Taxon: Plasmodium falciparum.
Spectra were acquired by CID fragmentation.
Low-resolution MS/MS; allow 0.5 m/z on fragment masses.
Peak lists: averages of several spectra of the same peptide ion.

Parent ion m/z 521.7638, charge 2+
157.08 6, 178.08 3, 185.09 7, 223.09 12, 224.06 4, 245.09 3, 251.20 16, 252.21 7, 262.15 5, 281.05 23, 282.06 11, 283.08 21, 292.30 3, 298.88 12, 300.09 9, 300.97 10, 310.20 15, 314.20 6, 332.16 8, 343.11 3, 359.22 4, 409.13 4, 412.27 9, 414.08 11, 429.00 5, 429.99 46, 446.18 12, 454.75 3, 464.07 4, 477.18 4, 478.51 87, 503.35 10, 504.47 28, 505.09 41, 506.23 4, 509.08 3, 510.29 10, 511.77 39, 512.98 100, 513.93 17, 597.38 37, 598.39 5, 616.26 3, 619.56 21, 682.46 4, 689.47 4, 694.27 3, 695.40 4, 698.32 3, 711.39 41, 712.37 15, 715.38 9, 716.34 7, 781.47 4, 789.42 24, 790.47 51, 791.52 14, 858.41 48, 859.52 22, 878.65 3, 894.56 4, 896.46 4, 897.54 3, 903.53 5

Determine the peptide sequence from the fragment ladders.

Converting the precursor at m/z 521.7638 (2+) to neutral mass gives 1041.513 Da.

The y series goes from the C-terminus, and its starting value is water plus a proton (19.018):
y2 310.20: +291.18 = a gap that could be K/Q + Y
y3 409.13: +98.93 = V
y4 510.29: +101.16 = T
y5 597.38: +87.09 = S
y6 711.39: +114.01 = N
y7 858.41: +147.02 = F
Final y -> MH+: 184.11 = a gap that could be A + L/I, or P + S

From a start of one proton (1.007), the b ions read from the N-terminal end:
b2 185.09: +184.08 = a gap that could be A + L/I, or P + S
b3 332.16: +147.07 = F
b4 446.18: +114.02 = N
b(n) 896.46: +450.28 = a gap (residues unknown)
From the last b ion to the whole peptide (MH+, less water): 128.05 = K/Q

b 896.46 plus y 310.20 differs from the neutral mass plus two protons by 163.13 = Y

Reading, N- to C-terminus: {184.08}FNSTVY(K/Q) (unresolved stretches are given as masses).

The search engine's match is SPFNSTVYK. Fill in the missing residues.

Gap 184.08 -> SP (184.085)
The whole peptide comes to 1041.513 Da, against 1041.513 measured.

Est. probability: 99%
Identified fragments: 512.98 (parent-18^2+) | 478.51 (y8^2+) | 858.41 (y7) | 429.99 (y7^2+) | 711.39 (y6) | 597.38 (y5) | 859.52 (y7 iso1) | 712.37 (y6 iso1) | 310.20 (y2) | 446.18 (b4) | 510.29 (y4) | 715.38 (b7-18) | 332.16 (b3) | 185.09 (b2) | 157.08 (a2) | 314.20 (b3-18) | 598.39 (y5 iso1) | 409.13 (y3) | 896.46 (b8) | 616.26 (b6-18) | 694.27 (y6-17)